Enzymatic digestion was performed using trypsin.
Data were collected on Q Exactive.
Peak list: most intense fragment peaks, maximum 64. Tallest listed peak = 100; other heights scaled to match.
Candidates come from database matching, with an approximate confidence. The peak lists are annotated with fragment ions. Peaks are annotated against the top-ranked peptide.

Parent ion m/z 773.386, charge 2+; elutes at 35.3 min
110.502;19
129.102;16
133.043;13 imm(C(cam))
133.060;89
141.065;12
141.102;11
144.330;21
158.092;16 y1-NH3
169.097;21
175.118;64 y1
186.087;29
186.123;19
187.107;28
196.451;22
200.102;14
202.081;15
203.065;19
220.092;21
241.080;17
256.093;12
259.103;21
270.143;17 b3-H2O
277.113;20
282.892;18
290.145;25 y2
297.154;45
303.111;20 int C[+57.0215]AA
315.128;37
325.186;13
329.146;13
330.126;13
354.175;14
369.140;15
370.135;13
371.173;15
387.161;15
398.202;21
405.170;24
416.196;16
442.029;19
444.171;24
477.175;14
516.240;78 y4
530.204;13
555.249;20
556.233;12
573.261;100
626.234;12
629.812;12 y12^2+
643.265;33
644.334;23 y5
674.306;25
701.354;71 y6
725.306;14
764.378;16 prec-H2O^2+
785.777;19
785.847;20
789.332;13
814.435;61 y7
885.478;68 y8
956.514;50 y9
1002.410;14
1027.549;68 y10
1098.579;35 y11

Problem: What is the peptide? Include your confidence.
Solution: LSSC[+57.0215]AAAALGKPEDR
Reliability: 99%

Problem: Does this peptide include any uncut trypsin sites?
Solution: Missed cleavages: none.

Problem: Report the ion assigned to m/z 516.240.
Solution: The ion y4 gives the peak at m/z 516.240; it corresponds to the last 4 residues (PEDR), charge 1+.

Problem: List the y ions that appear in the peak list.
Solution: y1, y2, y4, y5, y6, y7, y8, y9, y10, y11 and y12.

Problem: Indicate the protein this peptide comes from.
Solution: D-dopachrome decarboxylase (ddt, A0A671V1Z6), residues 23 to 37.